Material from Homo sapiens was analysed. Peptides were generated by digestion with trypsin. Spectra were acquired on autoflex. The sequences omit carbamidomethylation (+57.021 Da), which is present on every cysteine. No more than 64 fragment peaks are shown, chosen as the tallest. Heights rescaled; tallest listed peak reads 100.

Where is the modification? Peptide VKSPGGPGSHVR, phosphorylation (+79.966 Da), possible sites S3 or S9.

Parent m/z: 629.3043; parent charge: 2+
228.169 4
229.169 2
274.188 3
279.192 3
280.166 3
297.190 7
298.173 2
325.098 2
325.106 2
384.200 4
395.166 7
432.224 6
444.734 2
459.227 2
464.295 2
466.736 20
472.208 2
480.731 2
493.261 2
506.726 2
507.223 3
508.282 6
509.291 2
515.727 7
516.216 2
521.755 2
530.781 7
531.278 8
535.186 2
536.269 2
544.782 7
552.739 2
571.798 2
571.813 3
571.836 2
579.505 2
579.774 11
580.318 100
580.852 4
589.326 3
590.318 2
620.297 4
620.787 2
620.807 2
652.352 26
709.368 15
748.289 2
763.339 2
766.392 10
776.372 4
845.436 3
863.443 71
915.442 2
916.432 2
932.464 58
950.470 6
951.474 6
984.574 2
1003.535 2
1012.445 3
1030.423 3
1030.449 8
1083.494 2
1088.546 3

The fragment evidence, y6+ at 652.352, y7+ at 709.368 and y9+ at 863.443, agrees with S3 but not with S9. Assigned site S3: VKS[+79.9663]PGGPGSHVR.

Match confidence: 99%
Annotated peaks:
228.169  b2+
274.188  y2+
297.190  b3-H3PO4+
395.166  b3+
432.224  y9++
466.736  y10-H3PO4++
493.261  b11-H3PO4++
506.726  y10-H2O++
507.223  y10-NH3++
508.282  b6-H3PO4+
515.727  y10++
530.781  y11-H3PO4++
531.278  y11-H3PO4++ isotope
579.774  y11++
580.318  parent-H3PO4++
620.297  parent-H2O++
620.787  parent-NH3++
652.352  y6+
709.368  y7+
766.392  y8+
845.436  y9-H2O+
863.443  y9+
932.464  y10-H3PO4+
1012.445  y10-H2O+
1030.449  y10+
1083.494  b11+